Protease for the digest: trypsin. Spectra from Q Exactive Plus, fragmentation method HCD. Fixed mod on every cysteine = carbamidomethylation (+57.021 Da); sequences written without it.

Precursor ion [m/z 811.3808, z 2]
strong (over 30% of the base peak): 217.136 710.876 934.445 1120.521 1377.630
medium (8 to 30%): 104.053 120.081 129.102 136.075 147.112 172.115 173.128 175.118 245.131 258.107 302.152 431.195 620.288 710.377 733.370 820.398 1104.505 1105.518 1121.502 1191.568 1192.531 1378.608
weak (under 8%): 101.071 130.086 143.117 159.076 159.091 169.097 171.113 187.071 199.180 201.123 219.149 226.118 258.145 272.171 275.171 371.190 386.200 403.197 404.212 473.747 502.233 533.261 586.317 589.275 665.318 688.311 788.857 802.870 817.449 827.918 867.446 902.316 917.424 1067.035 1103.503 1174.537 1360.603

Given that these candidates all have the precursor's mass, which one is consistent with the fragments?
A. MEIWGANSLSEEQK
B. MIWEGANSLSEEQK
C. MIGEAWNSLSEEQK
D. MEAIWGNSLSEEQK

Option C.

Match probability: 99%
Peak assignments: a2 = 217.136 | y12 = 1377.630 | y8 = 934.445 | y9 = 1120.521 | y10 = 1191.568 | y7 = 820.398 | y5 = 620.288 | b2 = 245.131 | y1-H2O = 129.102 | internal-EQ = 258.107 | y1 = 147.112 | imm M = 104.053 | b3 = 302.152 | y6 = 733.370 | internal-SL-CO = 173.128 | b4 = 431.195 | imm W = 159.091 | internal-SL = 201.123 | y4 = 533.261 | internal-GE = 187.071 | internal-IG = 171.113 | y8-NH3 = 917.424 | internal-GE-CO = 159.076 | y3-H2O = 386.200 | p-NH3++ = 802.870 | y2-NH3 = 258.145 | y1-NH3 = 130.086 | y10-NH3 = 1174.537 | imm Q = 101.071 | y3 = 404.212 | b6 = 688.311 | y12-NH3 = 1360.603 | y9-NH3 = 1103.503 | y2 = 275.171 | internal-IG-CO = 143.117 | b5 = 502.233 | internal-IGEA = 371.190